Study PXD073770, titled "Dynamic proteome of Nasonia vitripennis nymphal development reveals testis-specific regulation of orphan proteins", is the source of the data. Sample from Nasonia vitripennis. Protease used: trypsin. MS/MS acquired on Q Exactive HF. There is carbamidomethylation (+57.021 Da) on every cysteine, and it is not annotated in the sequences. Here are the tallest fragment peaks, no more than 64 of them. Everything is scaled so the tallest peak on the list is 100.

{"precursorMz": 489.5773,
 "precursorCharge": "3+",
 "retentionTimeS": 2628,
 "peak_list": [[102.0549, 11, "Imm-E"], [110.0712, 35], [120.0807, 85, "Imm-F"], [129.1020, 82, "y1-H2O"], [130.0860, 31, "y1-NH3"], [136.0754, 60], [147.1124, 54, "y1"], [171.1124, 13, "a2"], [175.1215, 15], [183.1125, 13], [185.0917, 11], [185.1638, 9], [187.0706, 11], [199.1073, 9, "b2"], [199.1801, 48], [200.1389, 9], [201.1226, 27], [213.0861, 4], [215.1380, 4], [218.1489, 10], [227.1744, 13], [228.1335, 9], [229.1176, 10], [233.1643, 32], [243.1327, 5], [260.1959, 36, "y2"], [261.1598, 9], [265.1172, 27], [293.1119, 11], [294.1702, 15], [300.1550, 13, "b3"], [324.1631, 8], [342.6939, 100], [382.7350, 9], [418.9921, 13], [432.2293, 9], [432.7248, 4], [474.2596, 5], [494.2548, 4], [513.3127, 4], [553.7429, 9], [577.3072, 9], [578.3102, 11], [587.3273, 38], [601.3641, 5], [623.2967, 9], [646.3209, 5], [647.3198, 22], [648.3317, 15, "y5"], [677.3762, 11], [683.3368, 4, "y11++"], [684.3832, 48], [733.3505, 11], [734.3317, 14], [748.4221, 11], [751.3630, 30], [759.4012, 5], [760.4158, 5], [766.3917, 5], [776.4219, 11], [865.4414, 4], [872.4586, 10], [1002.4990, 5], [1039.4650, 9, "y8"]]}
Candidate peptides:
  TPTKFDECLDIK - secure
Monoisotopic mass: 1465.7123 Da | Intensity explained: 31% | Bond coverage: 7 of 11 | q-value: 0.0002 | From protein: Poly [ADP-ribose] polymerase (A0A7M7T8N1) | Location: 7-18